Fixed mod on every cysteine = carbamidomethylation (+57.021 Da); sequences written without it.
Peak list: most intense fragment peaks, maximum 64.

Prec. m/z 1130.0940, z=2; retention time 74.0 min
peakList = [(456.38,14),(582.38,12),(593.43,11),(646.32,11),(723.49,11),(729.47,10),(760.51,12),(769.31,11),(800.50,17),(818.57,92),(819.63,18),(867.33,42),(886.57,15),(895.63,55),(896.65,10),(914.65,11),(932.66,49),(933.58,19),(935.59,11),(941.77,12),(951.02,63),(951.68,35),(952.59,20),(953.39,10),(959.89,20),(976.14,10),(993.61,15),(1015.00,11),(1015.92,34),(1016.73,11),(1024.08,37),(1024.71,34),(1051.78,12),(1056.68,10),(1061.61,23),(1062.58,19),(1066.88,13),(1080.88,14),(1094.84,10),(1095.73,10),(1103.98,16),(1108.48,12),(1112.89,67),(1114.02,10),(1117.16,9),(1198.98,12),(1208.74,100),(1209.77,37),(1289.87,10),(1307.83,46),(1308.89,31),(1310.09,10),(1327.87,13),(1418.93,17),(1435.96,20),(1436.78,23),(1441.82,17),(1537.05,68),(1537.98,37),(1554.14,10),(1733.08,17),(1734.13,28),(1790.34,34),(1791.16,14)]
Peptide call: VIEQGPVTQVFENPQHTVTK[Label:13C(6)15N(2)]
Estimated probability: 0.99
Modified residues: a heavy SILAC label on K20
Molecular formula: C94[13C]6H159N25[15N]2O32
Share of listed intensity explained: 60%
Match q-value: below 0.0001
Source protein: ABC transporter ATP-binding protein (NWMN_0780, A0A0H3K7P8)
Precursor neutral mass: 2258.173 Da
Explained peaks: {"y10": 1208.74, "y7": 818.57, "y13": 1537.05, "y16(2+)": 895.63, "y8": 932.66, "y11": 1307.83, "y15(2+)": 867.33, "y13 iso1": 1537.98, "y18(2+)": 1024.08, "y10 iso1": 1209.77, "y11 iso1": 1308.89, "y9": 1061.61, "y12 iso1": 1436.78, "y12": 1435.96, "y17(2+)": 959.89, "b9": 952.59, "y9 iso1": 1062.58, "y8 iso1": 933.58, "y7 iso1": 819.63, "y7-18": 800.50, "y15": 1733.08, "b13": 1441.82, "y19(2+)": 1080.88, "y4": 456.38, "b12": 1327.87, "b10": 1051.78, "y8-18": 914.65, "b9-17": 935.59, "y13(2+)": 769.31, "b7": 723.49, "y5": 593.43}

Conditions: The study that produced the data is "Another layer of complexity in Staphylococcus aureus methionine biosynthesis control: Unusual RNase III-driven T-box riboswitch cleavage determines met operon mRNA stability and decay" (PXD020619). Sample organism: Staphylococcus aureus subsp. aureus str. Newman. Peptides were produced with trypsin as the protease. Fragmentation was carried out by CID. Expect fragment mass errors of up to 0.5 m/z.